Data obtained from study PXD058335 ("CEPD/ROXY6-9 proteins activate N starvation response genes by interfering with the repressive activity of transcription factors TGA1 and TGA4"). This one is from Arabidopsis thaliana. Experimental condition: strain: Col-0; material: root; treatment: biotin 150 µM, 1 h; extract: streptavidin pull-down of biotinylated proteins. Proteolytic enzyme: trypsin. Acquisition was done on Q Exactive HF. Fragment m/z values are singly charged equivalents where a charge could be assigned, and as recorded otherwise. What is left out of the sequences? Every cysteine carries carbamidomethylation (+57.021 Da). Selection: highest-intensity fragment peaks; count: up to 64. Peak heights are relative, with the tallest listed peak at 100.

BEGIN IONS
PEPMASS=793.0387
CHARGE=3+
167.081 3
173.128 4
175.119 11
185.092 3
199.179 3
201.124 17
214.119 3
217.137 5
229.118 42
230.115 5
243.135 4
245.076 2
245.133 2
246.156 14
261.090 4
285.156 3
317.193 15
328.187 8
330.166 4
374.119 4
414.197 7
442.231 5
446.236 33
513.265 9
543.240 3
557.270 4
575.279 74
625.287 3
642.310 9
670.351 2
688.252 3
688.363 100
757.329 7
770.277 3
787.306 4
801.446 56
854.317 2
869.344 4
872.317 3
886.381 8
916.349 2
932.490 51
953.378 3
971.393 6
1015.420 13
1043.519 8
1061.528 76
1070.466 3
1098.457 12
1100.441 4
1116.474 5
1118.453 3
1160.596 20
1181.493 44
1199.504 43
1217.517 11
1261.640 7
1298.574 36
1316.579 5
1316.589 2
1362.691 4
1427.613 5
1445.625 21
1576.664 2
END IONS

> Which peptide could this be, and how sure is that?
VEVNAEDEETTVEMILEEAAR (prob. 99%)

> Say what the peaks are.
175.119 y1 | 201.124 a2 | 214.119 int VN | 217.137 int MI-CO | 229.118 b2 | 243.135 int LE | 245.076 int ED | 245.133 int MI | 246.156 y2 | 261.090 int EM | 285.156 int VNA | 317.193 y3 | 328.187 b3 | 330.166 int TVE | 374.119 int EDE | 414.197 int EVNA | 442.231 b4 | 446.236 y4 | 513.265 b5 | 557.270 y5-H2O | 575.279 y5 | 625.287 b6-NH3 | 642.310 b6 | 670.351 y6-H2O | 688.363 y6 | 757.329 b7 | 801.446 y7 | 869.344 b8-NH3 | 886.381 b8 | 932.490 y8 | 1015.420 b9 | 1043.519 y9-H2O | 1061.528 y9 | 1098.457 b10-H2O | 1116.474 b10 | 1160.596 y10 | 1199.504 b11-H2O | 1217.517 b11 | 1261.640 y11 | 1298.574 b12-H2O | 1316.589 b12 | 1362.691 y12 | 1427.613 b13-H2O | 1445.625 b13 | 1576.664 b14

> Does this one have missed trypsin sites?
None present.